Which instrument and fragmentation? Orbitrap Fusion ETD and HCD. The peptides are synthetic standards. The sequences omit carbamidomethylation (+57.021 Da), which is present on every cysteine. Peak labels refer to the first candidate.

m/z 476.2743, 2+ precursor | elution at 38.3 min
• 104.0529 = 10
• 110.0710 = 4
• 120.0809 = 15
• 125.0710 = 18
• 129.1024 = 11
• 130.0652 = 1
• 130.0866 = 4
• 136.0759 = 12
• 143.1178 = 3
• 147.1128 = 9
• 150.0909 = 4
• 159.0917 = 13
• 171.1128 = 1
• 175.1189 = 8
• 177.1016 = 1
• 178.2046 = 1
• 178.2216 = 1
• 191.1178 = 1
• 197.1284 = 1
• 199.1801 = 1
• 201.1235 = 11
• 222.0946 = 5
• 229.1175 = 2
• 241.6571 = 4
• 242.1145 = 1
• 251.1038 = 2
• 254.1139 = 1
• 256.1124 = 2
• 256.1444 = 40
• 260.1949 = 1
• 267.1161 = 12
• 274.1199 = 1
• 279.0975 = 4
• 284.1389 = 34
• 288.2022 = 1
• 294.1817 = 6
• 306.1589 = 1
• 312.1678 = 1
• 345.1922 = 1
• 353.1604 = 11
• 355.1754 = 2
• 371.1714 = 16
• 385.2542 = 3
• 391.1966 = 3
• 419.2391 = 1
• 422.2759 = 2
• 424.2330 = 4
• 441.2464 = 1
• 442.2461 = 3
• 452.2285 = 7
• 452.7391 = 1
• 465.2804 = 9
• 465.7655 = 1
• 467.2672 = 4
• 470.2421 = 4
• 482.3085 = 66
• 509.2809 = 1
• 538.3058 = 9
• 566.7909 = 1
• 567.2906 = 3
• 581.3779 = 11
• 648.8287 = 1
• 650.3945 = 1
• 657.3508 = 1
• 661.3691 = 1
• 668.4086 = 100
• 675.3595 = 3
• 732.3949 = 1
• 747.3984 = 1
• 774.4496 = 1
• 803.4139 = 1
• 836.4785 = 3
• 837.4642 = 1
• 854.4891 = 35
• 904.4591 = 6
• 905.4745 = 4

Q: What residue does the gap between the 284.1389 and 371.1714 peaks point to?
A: The gap equals 87.0325 and corresponds to serine (S), which has a residue mass of 87.0320.

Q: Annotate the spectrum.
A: 668.4086 = y6; 482.3085 = y4; 256.1444 = a2; 854.4891 = y7; 284.1389 = b2; 371.1714 = b3; 159.0917 = immonium W; 581.3779 = y5; 353.1604 = b3-H2O; 465.2804 = y4-NH3; 175.1189 = y1; 452.2285 = b4-H2O; 294.1817 = internal VPP; 241.6571 = y4++; 470.2421 = b4; 467.2672 = parent-H2O++; 442.2461 = a4; 836.4785 = y7-H2O; 567.2906 = b5; 385.2542 = y3; 256.1124 = internal WS-H2O; 419.2391 = y7-NH3++; 274.1199 = internal WS; 197.1284 = internal VP; 837.4642 = y7-NH3; 650.3945 = y6-H2O; 288.2022 = y2

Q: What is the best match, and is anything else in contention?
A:
- PWSVPPLR - confident

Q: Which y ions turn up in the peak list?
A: y1, y2, y3, y4, y5, y6 and y7.

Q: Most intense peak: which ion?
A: m/z 668.4086 corresponds to y6, i.e. the last 6 residues (SVPPLR), charge 1+.

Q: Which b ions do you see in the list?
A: b2, b3, b4 and b5.

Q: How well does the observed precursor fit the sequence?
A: Taking 476.2742 as the calculated m/z, the error equals +0.3 ppm.